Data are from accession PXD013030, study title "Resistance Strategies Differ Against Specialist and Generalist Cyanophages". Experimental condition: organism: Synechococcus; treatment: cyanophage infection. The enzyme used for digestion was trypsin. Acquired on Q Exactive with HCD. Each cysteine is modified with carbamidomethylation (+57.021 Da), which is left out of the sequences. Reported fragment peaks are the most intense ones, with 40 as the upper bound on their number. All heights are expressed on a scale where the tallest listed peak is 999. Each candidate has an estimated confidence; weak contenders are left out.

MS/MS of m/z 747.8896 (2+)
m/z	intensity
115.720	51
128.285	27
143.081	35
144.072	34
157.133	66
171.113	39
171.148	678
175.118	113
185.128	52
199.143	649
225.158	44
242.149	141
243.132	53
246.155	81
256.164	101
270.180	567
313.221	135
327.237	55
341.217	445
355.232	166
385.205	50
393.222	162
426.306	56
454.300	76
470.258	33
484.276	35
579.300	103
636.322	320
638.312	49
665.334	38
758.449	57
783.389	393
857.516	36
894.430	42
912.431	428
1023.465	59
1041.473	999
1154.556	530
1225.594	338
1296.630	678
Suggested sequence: VVGDLMADLSTFAR, 90%
Mods: none | Calculated mass: 1493.7548 Da | Explained intensity: 32% | Bond coverage: 6 of 13 | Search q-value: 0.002 | Measured neutral mass: 1493.765 Da | Stretches of unproven order: D4-L5, M6-T11
Fragment matches:
* 171.148 = a2
* 175.118 = y1
* 199.143 = b2
* 246.155 = y2
* 256.164 = b3
* 385.205 = VGDL internal
* 393.222 = y3
* 484.276 = b5
* 1296.630 = y12